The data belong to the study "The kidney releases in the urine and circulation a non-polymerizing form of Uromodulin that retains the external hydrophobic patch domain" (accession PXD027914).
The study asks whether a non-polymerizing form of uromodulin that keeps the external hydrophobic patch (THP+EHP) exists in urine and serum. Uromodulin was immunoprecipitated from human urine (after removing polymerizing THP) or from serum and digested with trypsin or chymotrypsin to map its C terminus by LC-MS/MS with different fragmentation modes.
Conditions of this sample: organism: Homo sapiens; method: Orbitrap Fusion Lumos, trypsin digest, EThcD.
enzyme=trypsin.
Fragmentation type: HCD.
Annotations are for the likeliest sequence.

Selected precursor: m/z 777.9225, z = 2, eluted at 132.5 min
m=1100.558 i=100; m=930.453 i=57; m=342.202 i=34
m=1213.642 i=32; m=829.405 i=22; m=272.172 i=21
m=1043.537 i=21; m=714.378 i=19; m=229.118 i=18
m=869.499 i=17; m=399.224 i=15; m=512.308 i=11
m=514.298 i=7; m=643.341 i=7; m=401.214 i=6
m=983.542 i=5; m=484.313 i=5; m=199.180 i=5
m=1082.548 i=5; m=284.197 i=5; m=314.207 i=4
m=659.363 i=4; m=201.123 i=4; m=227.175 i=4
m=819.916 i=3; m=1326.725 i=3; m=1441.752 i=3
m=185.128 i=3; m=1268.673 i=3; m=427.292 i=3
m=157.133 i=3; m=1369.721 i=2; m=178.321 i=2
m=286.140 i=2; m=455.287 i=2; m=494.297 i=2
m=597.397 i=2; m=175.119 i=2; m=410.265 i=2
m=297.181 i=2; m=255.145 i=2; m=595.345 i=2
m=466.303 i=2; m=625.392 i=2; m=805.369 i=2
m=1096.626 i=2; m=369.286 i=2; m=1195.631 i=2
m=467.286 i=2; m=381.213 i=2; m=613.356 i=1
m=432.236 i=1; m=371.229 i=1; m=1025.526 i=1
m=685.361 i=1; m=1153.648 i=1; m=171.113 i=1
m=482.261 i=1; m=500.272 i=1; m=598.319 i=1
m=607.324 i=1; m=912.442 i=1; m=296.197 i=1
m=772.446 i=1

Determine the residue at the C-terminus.
Arginine, i.e. R.

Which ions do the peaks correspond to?
175.12 (y1), 272.17 (y2), 401.21 (y3), 514.30 (y4), 643.34 (y5), 714.38 (y6), 829.41 (y7), 930.45 (y8), 1043.54 (y9), 1100.56 (y10), 1213.64 (y11), 607.32 (y11^2), 1326.73 (y12), 1441.75 (y13), 229.12 (b2), 342.20 (b3), 455.29 (b4), 512.31 (b5), 625.39 (b6), 255.15 (y2-17), 912.44 (y8-18), 1025.53 (y9-18), 1082.55 (y10-18), 1195.63 (y11-18), 598.32 (y11-18^2), 494.30 (b5-18), 201.12 (a2), 314.21 (a3), 427.29 (a4), 484.31 (a5), 597.40 (a6), 171.11 (internal LG), 199.18 (internal IL-28), 227.18 (internal IL), 284.20 (internal ILG), 399.22 (internal DILG)

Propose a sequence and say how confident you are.
IDILGLTDAEIEPR, probability 99%

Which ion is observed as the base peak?
At m/z 1100.558 the ion is y10, which denotes the last 10 residues (GLTDAEIEPR), charge 1+.

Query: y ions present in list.
y1, y2, y3, y4, y5, y6, y7, y8, y9, y10, y11, y12 and y13.

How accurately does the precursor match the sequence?
The m/z calculates to 777.9223, so the error is +0.2 ppm.